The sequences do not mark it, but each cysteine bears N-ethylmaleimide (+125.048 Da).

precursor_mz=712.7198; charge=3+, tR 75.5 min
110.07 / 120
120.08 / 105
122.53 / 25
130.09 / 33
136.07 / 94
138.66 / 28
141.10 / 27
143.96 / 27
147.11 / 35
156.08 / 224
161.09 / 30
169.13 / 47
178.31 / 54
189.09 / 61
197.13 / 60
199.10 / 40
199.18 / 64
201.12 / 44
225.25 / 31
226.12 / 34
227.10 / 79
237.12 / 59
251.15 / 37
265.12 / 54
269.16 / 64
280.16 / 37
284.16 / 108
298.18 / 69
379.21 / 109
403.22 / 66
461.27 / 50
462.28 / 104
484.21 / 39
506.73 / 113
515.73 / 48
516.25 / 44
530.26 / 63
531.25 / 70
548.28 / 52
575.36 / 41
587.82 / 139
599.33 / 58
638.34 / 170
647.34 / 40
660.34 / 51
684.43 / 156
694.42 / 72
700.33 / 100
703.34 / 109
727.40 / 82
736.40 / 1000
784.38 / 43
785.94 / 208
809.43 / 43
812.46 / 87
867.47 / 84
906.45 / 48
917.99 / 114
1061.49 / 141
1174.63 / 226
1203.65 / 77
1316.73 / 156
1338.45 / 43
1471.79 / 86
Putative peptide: TSITYVPVTPQHPLGYILH
Confidence in the match: high, 99%
Modified residues: none
Molecular formula: C101H154N24O27
Mass error: -1.8 ppm
Share of listed intensity explained: 61%
Cleavages seen: 10 of 18
Termini: one end was not made by the enzyme
Order not fixed by the main ion series: T1-S2, P7-V8, P10-H12, P13-I17
Peak labels: 110.07 (imm. H), 136.07 (imm. Y), 156.08 (y1), 161.09 (a2), 169.13 (internal VP-CO), 189.09 (b2), 197.13 (internal VP), 199.10 (internal TP), 201.12 (internal SI), 226.12 (internal PQ), 237.12 (internal TY-CO), 251.15 (y2-H2O), 265.12 (internal TY), 269.16 (y2), 280.16 (internal PVT-H2O), 284.16 (b3-H2O), 298.18 (internal PVT), 403.22 (b4), 587.82 (y10++), 638.34 (y11++), 647.34 (b6-H2O), 660.34 (internal PVTPQH), 727.40 (y13-H2O++), 736.40 (y13++), 785.94 (y14++), 812.46 (y7), 867.47 (y15++), 917.99 (y16++), 1174.63 (y10), 1471.79 (y13)

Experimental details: The study covers Yarrowia lipolytica and Rhodotorula toruloides. Conditions of this sample: strain: IFO0880; material: cells; method: label-free data-dependent acquisition, Orbitrap Fusion Lumos. The digesting enzyme was trypsin. Precursors were fragmented using HCD.